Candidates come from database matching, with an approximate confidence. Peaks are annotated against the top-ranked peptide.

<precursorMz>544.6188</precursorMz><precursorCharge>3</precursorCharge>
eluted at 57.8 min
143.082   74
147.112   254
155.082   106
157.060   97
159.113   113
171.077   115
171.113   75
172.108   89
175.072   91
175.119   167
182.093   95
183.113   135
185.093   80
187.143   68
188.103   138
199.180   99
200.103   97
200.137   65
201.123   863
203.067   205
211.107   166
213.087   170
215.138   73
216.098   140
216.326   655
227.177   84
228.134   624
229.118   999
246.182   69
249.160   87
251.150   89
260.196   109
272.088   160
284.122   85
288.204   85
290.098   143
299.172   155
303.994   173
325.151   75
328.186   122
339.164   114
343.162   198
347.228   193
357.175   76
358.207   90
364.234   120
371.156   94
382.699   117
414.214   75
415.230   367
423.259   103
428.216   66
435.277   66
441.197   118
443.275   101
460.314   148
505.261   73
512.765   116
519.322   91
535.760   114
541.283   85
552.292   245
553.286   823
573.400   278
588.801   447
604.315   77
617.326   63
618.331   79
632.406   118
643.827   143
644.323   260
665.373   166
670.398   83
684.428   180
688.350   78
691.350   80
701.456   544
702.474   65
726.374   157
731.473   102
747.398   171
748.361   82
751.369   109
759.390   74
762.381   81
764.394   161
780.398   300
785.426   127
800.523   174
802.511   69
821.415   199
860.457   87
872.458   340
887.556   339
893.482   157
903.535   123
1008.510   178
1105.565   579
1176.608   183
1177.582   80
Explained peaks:
m/z 147.112: y1
m/z 260.196: y2
m/z 382.699: y6++
m/z 1105.565: y9
m/z 553.286: y9++
m/z 1176.608: y10
m/z 588.801: y10++
m/z 328.186: b3
m/z 643.827: y11-H2O++
m/z 644.323: y11-NH3++
m/z 665.373: b6-H2O
m/z 780.398: b7-NH3
m/z 299.172: internal-NAI
m/z 428.216: internal-NAIE
Best candidate: DVIQARNAIEDM[Oxidation]IK (probable)
PTMs: oxidation on M12; Explained intensity: 21%; Bonds covered: 6 of 13; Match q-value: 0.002; Protein match: Poly [ADP-ribose] polymerase (PARP14, F1ML90); Species: Bos taurus; Observed mass: 1630.835 Da; Order not shown by the fragments: D1-I3, R6-A8, I9-M12
Further peaks fit a co-eluting peptide: SDSVQLLTVK (2+), giving b2 203.067, y2 246.182, b3 290.098, y3 347.228, y4 460.314, y5 573.400, y6 701.456, y7 800.523, y8 887.556

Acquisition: Material from Bos taurus was analysed. Sample conditions: material: hypothalamic arcuate nucleus. Peptides were produced with trypsin as the protease. Which instrument and fragmentation? Q Exactive HF and HCD.